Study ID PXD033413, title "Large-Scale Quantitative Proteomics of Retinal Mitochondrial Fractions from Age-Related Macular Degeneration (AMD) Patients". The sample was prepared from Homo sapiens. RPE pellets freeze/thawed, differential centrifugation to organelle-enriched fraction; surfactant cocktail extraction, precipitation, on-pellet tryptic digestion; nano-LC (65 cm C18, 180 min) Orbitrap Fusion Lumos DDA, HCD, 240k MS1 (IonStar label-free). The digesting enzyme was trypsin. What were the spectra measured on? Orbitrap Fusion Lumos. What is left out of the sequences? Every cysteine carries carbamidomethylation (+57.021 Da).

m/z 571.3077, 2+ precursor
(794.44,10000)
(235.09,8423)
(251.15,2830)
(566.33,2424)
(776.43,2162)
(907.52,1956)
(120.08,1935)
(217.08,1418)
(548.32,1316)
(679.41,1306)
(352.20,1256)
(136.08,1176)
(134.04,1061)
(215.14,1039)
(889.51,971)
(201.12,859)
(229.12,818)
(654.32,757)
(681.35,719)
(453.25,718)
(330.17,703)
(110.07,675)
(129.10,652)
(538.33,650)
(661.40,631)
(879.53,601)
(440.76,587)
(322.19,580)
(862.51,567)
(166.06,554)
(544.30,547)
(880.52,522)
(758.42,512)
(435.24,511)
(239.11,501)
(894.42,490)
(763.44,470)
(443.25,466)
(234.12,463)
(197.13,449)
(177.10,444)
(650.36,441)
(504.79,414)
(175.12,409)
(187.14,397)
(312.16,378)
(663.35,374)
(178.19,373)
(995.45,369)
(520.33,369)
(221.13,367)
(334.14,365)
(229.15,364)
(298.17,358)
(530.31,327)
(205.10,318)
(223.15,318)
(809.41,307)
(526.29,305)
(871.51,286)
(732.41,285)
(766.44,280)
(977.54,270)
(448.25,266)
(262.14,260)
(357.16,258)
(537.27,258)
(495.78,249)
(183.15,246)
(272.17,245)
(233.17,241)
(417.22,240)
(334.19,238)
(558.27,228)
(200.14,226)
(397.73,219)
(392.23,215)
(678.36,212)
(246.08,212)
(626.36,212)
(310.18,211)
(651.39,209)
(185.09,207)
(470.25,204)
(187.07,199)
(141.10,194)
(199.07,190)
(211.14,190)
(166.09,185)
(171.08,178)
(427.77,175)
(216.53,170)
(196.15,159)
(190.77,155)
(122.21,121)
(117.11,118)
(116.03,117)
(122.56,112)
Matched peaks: 110.07: immonium H; 116.03: y1-H2O; 134.04: y1; 187.14: int TL-CO; 197.13: int TL-H2O; 201.12: int LD-CO; 215.14: int TL; 217.08: y2-H2O; 223.15: a2; 229.12: int LD; 235.09: y2; 239.11: int HT; 251.15: b2; 330.17: y3-H2O; 334.19: b3-H2O; 352.20: b3; 397.73: b7++; 435.24: b4-H2O; 443.25: int TLLD; 453.25: b4; 495.78: b9-H2O++; 504.79: b9++; 538.33: a5; 548.32: b5-H2O; 566.33: b5; 661.40: b6-H2O; 679.41: b6; 766.44: a7; 776.43: b7-H2O; 794.44: b7; 879.53: a8; 889.51: b8-H2O; 907.52: b8
Candidates:
  LHTTLLDITD [secure, 99%]
Chemical formula: C50H84N12O18; Calculated monoisotopic mass: 1140.6027 Da; Precursor error: -1.6 ppm; Matched intensity: 66%; Cleavages seen: 8 of 9; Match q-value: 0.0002; Protein match: Retinol dehydrogenase 5 (RDH5, Q92781); Residues: 76-85; Measured neutral mass: 1140.601 Da; Termini: one end was not made by the enzyme; Order taken from the database: L1-H2